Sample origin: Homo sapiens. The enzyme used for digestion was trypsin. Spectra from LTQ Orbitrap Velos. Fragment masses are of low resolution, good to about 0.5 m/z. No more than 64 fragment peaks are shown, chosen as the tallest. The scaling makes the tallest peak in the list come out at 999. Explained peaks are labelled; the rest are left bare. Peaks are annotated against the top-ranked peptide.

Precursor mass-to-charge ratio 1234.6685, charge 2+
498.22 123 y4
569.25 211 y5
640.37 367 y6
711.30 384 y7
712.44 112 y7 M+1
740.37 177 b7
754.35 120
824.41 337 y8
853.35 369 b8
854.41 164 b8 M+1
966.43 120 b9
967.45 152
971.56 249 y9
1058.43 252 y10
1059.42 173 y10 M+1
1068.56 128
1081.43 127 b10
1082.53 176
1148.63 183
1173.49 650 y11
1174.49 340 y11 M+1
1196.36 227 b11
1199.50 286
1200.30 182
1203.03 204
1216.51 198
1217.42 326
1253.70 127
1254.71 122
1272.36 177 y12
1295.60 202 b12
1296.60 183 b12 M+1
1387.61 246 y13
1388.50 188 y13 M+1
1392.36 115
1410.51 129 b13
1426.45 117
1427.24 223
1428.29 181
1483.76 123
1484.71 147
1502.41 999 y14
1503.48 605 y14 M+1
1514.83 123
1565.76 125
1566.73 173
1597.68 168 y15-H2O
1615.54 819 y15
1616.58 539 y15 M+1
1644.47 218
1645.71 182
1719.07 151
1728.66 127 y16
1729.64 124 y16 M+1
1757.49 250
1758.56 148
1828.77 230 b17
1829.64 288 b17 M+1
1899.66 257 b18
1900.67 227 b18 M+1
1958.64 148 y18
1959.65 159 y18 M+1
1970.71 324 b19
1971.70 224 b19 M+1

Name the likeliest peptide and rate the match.
IAIIVDDIIDDVDSFLAAAETLK(+8) (prob. 99%)

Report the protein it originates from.
Phosphoribosyl pyrophosphate synthase-associated protein 2 (PRPSAP2, O60256), residues 264 to 286.

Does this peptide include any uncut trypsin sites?
No, none.

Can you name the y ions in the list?
y4, y5, y6, y7, y8, y9, y10, y11, y12, y13, y14, y15, y16 and y18.